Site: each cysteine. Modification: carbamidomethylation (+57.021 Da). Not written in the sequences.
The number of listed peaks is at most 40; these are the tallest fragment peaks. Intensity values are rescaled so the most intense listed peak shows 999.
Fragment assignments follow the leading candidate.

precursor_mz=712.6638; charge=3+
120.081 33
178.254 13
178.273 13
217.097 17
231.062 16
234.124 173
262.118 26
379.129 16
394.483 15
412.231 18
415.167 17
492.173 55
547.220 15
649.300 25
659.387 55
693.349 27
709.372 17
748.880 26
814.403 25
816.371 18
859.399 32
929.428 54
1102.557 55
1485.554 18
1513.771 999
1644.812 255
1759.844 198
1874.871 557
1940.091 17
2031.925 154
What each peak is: y6 = 659.387; y11 = 1102.557; y15 = 1513.771; y16 +M = 1644.812; y17 +D = 1759.844; y18 +D = 1874.871; b2 +NF = 262.118; b4 +DD = 492.173; y15-17(2+) = 748.880; y16-17(2+) = 814.403; y18-17(2+) = 929.428; a2 = 234.124; DD internal = 231.062; PASR internal = 412.231; DMPA internal = 415.167; immonium F = 120.081
Best candidate: NFDDMPASRPGSSDTSARPK 0.90
Elemental formula: C87H138N28O33S | Calculated monoisotopic mass: 2134.9702 Da | Precursor error: -0.3 ppm | Bond coverage: 6 of 19 | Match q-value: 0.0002 | Order taken from the database: N1-F2, P6-R9, P10-D14, T15-K20

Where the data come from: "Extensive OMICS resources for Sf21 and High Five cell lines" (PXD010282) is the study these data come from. Species in the dataset: Spodoptera frugiperda and Trichoplusia ni. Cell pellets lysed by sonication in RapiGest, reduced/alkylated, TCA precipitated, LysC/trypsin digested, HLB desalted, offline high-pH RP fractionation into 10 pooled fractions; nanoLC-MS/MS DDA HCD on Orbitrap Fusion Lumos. Recorded for this sample: strain: High Five; material: cells; extract: tryptic peptides, high pH reversed-phase prefractionated; method: MaxQuant Andromeda peak list, HCD FTMS. The digestion used trypsin. Multiply charged fragments may be listed at their singly charged m/z, since the data were charge-deconvoluted.